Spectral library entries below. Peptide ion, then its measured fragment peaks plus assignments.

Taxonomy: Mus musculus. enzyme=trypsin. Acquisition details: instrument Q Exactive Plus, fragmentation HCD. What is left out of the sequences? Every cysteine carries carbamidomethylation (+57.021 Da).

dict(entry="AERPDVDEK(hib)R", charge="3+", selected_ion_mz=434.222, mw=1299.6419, mz_array=[569.270, 633.322, 389.252, 518.295, 175.120, 615.312, 170.118, 173.093, 498.228, 357.189, 129.103, 500.284, 497.285, 152.107, 369.189, 320.675, 269.124, 550.791, 102.055, 712.328, 201.088, 583.283, 372.223, 213.088, 606.307, 783.362, 944.474, 112.087, 642.361, 173.129, 732.393, 155.082, 158.093, 149.811, 286.151, 187.145, 414.247, 115.087, 847.414, 217.083, 371.241, 643.295, 354.212, 156.103, 326.173, 285.137, 668.351, 542.282, 340.160, 401.216, 528.280, 189.088, 110.072, 597.305, 157.109, 426.247, 352.163, 329.196, 308.161, 694.316, 147.113, 541.785, 841.375, 207.628], intensity_array=[100, 43, 34, 31, 28, 19, 18, 16, 15, 15, 14, 14, 13, 13, 12, 10, 9, 9, 9, 8, 8, 8, 8, 7, 7, 7, 7, 7, 6, 6, 6, 5, 5, 5, 5, 5, 5, 5, 5, 5, 4, 4, 4, 4, 4, 4, 4, 4, 4, 4, 4, 4, 4, 4, 4, 4, 3, 3, 3, 3, 3, 3, 3, 3], ann=["b5+", "y4+", "y2+", "y3+", "y1+", "y9++", "", "a2+", "", "b3+", "", "y3-H2O+", "", "", "internal RPD", "", "", "y8++", "E immonium", "", "b2+", "", "y2-NH3+", "internal PD", "y9-H2O++", "b7+", "y7+", "R-NH3 immonium", "", "", "y5+", "", "y1-NH3+", "", "internal ER", "", "", "", "y6+", "", "y2-H2O+", "", "", "", "", "b5++", "", "y8-NH3++", "b3-NH3+", "", "", "", "", "", "y1-H2O+", "", "", "a3+", "y4-H2O++", "", "", "y8-H2O++", "", ""])
Est. probability: 0.90

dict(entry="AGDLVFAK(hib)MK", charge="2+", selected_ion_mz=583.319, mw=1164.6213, mz_array=[244.093, 710.393, 433.245, 170.118, 809.462, 159.092, 329.183, 187.145, 563.324, 492.288, 201.124, 303.120, 278.154, 357.176, 129.067, 147.113, 129.103, 120.081, 213.088, 173.485, 286.140, 110.071, 185.093, 229.119, 298.141, 835.491, 185.165, 286.178, 700.392, 136.076, 616.333, 945.523, 152.108, 260.197, 532.316, 270.182, 589.359, 187.087, 101.071, 749.410, 441.201, 247.145, 717.417, 175.120, 130.066, 881.430, 428.251, 172.108, 922.539, 130.087, 411.227, 598.325, 343.160, 619.336, 285.130, 284.124, 240.134, 221.103, 326.172, 205.101, 233.166, 745.372, 219.113, 503.247], intensity_array=[100, 85, 43, 42, 41, 37, 36, 32, 29, 29, 23, 22, 19, 18, 18, 16, 16, 14, 14, 14, 12, 11, 11, 10, 10, 10, 9, 9, 9, 9, 8, 8, 8, 7, 7, 7, 7, 7, 7, 7, 7, 7, 7, 6, 6, 6, 6, 6, 6, 6, 6, 6, 5, 5, 5, 5, 5, 5, 5, 5, 5, 5, 5, 5], ann=["b3+", "y5+", "internal FAK(hib)", "", "y6+", "", "a4+", "", "y4+", "y3+", "internal DL-CO", "", "y2+", "b4+", "b2+", "y1+", "y1-H2O+", "F immonium", "", "", "internal GDL", "", "", "internal DL", "", "", "", "internal AK(hib)", "", "", "", "", "", "", "internal VFAK(hib)", "", "", "", "a2+", "", "", "internal VF", "", "", "", "", "", "", "y7+", "y1-NH3+", "", "", "", "", "", "", "", "", "", "", "", "", "internal FA", ""])
Est. probability: 0.90

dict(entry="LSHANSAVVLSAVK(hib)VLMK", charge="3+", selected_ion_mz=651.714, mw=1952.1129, mz_array=[780.403, 681.333, 961.578, 879.471, 704.440, 803.509, 663.317, 170.118, 947.568, 314.208, 278.154, 187.145, 874.546, 490.307, 391.240, 147.113, 662.402, 472.277, 215.139, 763.385, 610.295, 571.345, 1074.663, 427.293, 752.408, 684.432, 385.245, 409.220, 243.135, 762.394, 129.102, 286.212, 130.087, 185.166, 413.279, 402.250, 523.265, 338.181, 667.316, 1060.656, 282.182, 213.161, 653.336, 515.330, 592.287, 327.173, 568.250, 154.123, 110.072, 585.361, 341.171, 553.335, 992.555, 1061.633, 580.283, 183.114, 173.129, 201.124, 390.705, 860.534, 289.162, 861.445, 484.317, 454.268], intensity_array=[100, 51, 49, 47, 32, 29, 28, 28, 26, 26, 24, 23, 22, 22, 21, 20, 18, 18, 16, 15, 14, 14, 13, 13, 12, 12, 11, 11, 11, 11, 10, 10, 9, 9, 9, 9, 9, 9, 8, 8, 8, 8, 7, 7, 6, 6, 6, 6, 6, 6, 6, 6, 6, 6, 6, 5, 5, 5, 5, 5, 5, 5, 5, 5], ann=["b8+", "b7+", "y8+", "b9+", "y5+", "y6+", "b7-H2O+", "", "", "internal VK(hib)", "y2+", "", "y7+", "y4+", "y3+", "y1+", "", "internal SAVK(hib)", "", "", "b6+", "", "y9+", "internal K(hib)VL", "a8+", "", "internal AVK(hib)", "b4+", "", "b8-H2O+", "y1-H2O+", "internal VK(hib)-CO", "y1-NH3+", "internal VL-CO", "internal VK(hib)V", "", "b5+", "b3+", "", "", "", "internal VL", "a7+", "", "b6-H2O+", "", "", "", "H immonium", "", "b7++", "", "b10+", "", "", "b2-H2O+", "a2+", "b2+", "b8++", "", "", "", "internal AVK(hib)V", ""])
Est. probability: 0.90